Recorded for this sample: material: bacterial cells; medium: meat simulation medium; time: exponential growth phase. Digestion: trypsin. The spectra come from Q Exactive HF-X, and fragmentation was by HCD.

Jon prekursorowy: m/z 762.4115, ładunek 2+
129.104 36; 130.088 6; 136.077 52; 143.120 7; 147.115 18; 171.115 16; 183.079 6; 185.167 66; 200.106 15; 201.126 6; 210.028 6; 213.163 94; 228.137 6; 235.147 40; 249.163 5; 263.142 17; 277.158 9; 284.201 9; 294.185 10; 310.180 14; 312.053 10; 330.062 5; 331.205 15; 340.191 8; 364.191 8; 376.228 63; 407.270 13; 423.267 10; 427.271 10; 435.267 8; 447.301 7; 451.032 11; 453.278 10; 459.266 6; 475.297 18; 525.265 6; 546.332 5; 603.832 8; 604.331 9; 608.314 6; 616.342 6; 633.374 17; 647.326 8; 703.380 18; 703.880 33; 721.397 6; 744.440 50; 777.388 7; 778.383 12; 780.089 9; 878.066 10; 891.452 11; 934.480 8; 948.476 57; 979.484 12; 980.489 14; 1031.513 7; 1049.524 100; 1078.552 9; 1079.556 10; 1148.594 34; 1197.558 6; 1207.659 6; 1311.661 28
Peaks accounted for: y1 +K at 147.115; y5 at 546.332; y9 at 948.476; y10(2+) +T at 525.265; y11 +V at 1148.594; y12 +Y at 1311.661; b2 +VL at 213.163; b3 +Y at 376.228; b4 +V at 475.297; b6 +TG at 633.374; b8 +EE at 891.452; b10 +SA at 1049.524; y1-H2O at 129.104; y1-NH3 at 130.088; y6-NH3 at 616.342; y12-H2O(2+) at 647.326; b10-H2O at 1031.513; a2 at 185.167; a4 at 447.301; int VT at 201.126; int QV at 228.137; int YV-CO at 235.147; int LY-CO at 249.163; int YV at 263.142; int LY at 277.158; int YVT at 364.191; Imm-Y at 136.077
Top hit: VLYVTGEESATQVK [0.99]
Formula: C67H110N16O24
Calculated monoisotopic mass: 1522.7879 Da
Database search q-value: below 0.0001
Precursor neutral mass: 1522.808 Da